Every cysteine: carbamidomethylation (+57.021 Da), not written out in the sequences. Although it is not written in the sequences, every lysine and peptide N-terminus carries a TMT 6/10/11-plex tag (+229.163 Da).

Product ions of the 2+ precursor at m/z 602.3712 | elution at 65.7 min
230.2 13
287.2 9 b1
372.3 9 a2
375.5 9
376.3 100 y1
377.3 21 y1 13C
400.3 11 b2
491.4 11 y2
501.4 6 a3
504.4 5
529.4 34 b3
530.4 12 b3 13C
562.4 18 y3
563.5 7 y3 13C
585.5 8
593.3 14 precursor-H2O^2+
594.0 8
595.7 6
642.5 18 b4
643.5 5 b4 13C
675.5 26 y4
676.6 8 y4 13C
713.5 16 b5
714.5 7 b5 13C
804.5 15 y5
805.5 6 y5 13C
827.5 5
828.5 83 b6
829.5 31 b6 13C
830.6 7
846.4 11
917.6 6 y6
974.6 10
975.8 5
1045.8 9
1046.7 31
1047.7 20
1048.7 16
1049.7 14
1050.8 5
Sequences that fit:
* GIELADK | 0.99
Mods: only the fixed ones; Monoisotopic mass: 1202.7276 Da; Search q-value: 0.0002; Protein's organism: Synechococcus elongatus; Neutral mass: 1202.728 Da; Order not fixed by the main ion series: none

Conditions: The sample originates from Synechococcus elongatus PCC 7942 = FACHB-805. The digest was prepared with trypsin. Measured on Orbitrap Fusion Lumos (CID). Fragment m/z values are accurate only to about 0.5.